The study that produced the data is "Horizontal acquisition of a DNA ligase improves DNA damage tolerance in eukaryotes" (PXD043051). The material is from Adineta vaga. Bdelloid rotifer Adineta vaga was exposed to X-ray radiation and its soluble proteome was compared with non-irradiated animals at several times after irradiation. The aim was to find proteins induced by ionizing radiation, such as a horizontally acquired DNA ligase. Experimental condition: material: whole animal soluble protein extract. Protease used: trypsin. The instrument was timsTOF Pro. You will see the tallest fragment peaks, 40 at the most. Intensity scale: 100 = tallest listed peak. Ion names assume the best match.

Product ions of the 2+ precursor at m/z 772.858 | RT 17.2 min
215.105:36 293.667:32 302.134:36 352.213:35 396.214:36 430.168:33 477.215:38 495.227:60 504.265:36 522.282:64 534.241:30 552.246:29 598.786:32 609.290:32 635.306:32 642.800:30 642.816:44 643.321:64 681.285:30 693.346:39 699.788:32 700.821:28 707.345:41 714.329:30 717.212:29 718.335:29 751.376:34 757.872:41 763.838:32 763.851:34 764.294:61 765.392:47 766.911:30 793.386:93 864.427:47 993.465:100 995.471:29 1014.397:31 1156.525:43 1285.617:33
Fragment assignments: 477.215: y4-H2O | 495.227: y4 | 534.241: b4-H2O | 552.246: b4 | 642.816: y11²⁺ | 643.321: y11²⁺ M+1 | 681.285: b5 | 707.345: y12²⁺ | 763.851: precursor-H2O²⁺ | 793.386: y7 | 864.427: y8 | 993.465: y9 | 1156.525: y10
Likeliest peptide: MEKYEAAVQSC[+57.0215]TK (very strong)
Modified residues: carbamidomethylation on C11
Theoretical neutral mass: 1543.7011 Da
Backbone bonds with an ion: 7 of 12
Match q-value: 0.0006
Precursor neutral mass: 1543.701 Da
Residues the ladder does not order: A7-Q9, S10-K13